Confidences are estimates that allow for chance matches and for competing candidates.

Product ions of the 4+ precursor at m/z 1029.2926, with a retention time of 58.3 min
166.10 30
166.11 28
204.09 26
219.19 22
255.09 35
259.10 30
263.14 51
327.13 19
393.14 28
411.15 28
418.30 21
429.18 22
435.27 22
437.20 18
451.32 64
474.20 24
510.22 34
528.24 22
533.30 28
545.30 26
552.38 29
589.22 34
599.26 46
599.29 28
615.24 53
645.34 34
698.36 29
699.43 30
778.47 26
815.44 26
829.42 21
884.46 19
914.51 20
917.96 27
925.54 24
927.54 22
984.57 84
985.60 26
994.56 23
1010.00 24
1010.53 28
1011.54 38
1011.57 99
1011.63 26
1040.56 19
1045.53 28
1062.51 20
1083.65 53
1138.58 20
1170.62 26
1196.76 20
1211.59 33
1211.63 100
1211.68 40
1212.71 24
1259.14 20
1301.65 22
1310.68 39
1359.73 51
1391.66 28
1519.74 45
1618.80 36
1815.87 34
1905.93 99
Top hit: (+304.21)-IDDNYHSLEQVTDALAGAGLESSNLIVGIDFTK(+304.21)
Certainty: 0.90
Alternative assignments: none
Formula: C167[13C]14H289N45[15N]2O61
Monoisotopic mass: 4113.1367 Da
Error: +1.1 ppm
Share of listed intensity explained: 29%
Bonds covered: 15 of 32
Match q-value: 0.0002
Observed mass: 4113.141 Da
Residues the ladder does not order: D2-H6, S7-E9, T12-D13, G17-E21, S22-I26, I29-D30, F31-T32
Interpreted peaks: 451.32 -> y1 | 699.43 -> y3 | 927.54 -> y5 | 984.57 -> y6 | 1083.65 -> y7 | 418.30 -> b1 | 1062.51 -> b6 | 1391.66 -> b9 | 1519.74 -> b10 | 1618.80 -> b11 | 917.96 -> b13 2+ | 1905.93 -> b14 | 1010.00 -> b15 2+ | 1045.53 -> b16 2+ | 1259.14 -> b21 2+ | 393.14 -> internal-DNY

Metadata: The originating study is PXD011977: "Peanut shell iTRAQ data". Organism: Arachis hypogaea. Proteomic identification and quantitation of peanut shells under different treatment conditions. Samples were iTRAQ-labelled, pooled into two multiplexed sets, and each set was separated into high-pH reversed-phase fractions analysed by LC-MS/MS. Sample conditions: run type: fraction series; material: shell; extract: high-pH reversed-phase peptide fraction; itraq channels: mixed treatment conditions. Proteins were cut into peptides with trypsin. Data were collected on TripleTOF 5600.